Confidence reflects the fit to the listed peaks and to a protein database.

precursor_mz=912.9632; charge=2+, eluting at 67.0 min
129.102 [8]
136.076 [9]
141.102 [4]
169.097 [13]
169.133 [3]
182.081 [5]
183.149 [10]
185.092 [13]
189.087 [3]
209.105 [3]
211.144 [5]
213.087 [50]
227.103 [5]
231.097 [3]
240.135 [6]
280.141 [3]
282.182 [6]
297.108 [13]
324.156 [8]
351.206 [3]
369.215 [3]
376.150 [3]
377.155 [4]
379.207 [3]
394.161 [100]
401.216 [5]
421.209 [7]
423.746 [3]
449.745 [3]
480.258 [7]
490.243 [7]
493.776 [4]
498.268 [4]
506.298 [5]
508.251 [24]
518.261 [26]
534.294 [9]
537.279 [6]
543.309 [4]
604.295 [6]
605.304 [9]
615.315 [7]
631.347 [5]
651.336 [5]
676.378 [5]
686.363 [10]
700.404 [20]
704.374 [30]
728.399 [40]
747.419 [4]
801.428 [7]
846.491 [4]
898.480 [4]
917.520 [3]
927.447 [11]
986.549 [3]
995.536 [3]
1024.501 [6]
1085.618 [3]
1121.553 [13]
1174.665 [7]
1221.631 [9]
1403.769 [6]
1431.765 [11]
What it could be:
* EGAHLPVPPPPEPIPDY: almost certain, 99%
Modified residues: none
Elemental formula: C86H125N19O25
Theoretical neutral mass: 1823.9094 Da
Precursor error: +1.3 ppm
Cleavages seen: 10 of 16
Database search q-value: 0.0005
Protein's organism: Hermetia illucens
Residues the ladder does not order: E1-L5, P11-E12, P13-I14
Peaks accounted for:
- 182.081: y1+
- 297.108: y2+
- 394.161: y3+
- 604.295: y5+
- 927.447: y8+
- 1024.501: y9+
- 1121.553: y10+
- 508.251: b5+
- 605.304: b6+
- 704.374: b7+
- 801.428: b8+
- 401.216: b8++
- 898.480: b9+
- 449.745: b9++
- 995.536: b10+
- 498.268: b10++
- 1221.631: b12+
- 1431.765: b14+
- 376.150: y3-H2O+
- 377.155: b4-H2O+
- 490.243: b5-H2O+
- 686.363: b7-H2O+
- 480.258: a5+
- 676.378: a7+
- 1403.769: a14+
- 183.149: int. LP-CO
- 185.092: int. PD-CO
- 209.105: int. AH
- 211.144: int. LP
- 213.087: int. PD
- 227.103: int. PE
- 324.156: int. PPE
- 379.207: int. GAHL
- 421.209: int. PPPE
- 518.261: int. PPPPE
- 534.294: int. PPEPI
- 615.315: int. PPPPEP
- 631.347: int. PPPEPI
- 136.076: Y immonium

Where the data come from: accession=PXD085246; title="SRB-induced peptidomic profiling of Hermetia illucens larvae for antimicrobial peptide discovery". organism=Hermetia illucens. The study looks for antimicrobial peptides that black soldier fly larvae make when challenged with the sulfate-reducing bacterium Desulfovibrio vulgaris. Fifth-instar larvae injected with D. vulgaris were compared with untreated control larvae by peptidomics, and upregulated peptides were screened as antimicrobial candidates. Conditions of this sample: material: whole larvae; time: fifth-instar larvae, 24 h after challenge; treatment: untreated control; extract: 8 M urea lysate, ultrafiltration filtrate (peptides). Prep note: protease digestion skipped. Instrument: Q Exactive HF-X, HCD.